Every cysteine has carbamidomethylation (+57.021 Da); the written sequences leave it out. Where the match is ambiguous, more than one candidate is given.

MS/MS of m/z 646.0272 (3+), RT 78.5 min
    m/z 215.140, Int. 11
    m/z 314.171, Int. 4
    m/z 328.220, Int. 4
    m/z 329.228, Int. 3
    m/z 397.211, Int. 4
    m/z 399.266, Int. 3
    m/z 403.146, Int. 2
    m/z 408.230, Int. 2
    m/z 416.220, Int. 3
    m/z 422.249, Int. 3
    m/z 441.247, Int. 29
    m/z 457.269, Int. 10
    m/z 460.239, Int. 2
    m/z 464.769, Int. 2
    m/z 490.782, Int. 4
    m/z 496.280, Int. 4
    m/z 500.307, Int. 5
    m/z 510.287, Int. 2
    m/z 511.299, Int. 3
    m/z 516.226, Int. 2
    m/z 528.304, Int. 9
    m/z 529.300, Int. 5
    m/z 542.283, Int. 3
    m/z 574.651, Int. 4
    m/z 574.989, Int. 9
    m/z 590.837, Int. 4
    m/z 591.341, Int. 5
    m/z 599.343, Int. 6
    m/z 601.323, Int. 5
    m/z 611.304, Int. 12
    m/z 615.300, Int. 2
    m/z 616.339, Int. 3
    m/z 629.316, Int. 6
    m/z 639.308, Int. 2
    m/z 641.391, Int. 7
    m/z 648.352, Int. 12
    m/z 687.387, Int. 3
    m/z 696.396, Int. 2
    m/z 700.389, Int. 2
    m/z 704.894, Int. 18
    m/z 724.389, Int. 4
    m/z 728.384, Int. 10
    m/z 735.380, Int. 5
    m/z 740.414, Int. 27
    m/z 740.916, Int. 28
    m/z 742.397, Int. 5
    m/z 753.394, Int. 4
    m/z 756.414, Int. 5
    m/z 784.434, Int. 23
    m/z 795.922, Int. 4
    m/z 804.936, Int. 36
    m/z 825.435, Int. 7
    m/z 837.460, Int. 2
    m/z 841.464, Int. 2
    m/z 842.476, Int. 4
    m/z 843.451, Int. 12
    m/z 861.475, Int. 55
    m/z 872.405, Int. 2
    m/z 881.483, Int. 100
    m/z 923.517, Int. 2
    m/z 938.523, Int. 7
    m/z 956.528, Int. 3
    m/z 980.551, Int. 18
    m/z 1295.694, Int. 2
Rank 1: TLLEALDAVIPPSRPTDK
Est. probability: 0.90
Other possibilities: none
Mods: none | Error: -4.1 ppm | Explained intensity: 44% | Bond coverage: 8 of 17 | Neutral mass: 1935.060 Da | Stretches of unproven order: T1-L2, A8-S13, P15-K18
Matched peaks: 215.140 b2; 314.171 internal LEA; 328.220 b3; 457.269 b4; 460.239 y4; 500.307 a5; 510.287 b5-H2O; 528.304 b5; 574.651 y16(3+); 590.837 y11(2+); 591.341 y11(2+) isotope; 616.339 y5; 641.391 b6; 648.352 y12(2+); 704.894 y13(2+); 740.414 y14(2+); 740.916 y14(2+) isotope; 756.414 b7; 795.922 y15-H2O(2+); 804.936 y15(2+); 861.475 y16(2+); 1295.694 y12

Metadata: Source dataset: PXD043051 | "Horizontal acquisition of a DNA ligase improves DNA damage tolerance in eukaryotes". This sample is of Adineta vaga origin. Sample details: material: whole animal soluble protein extract. Cleavage enzyme: trypsin. The spectra were recorded on timsTOF Pro.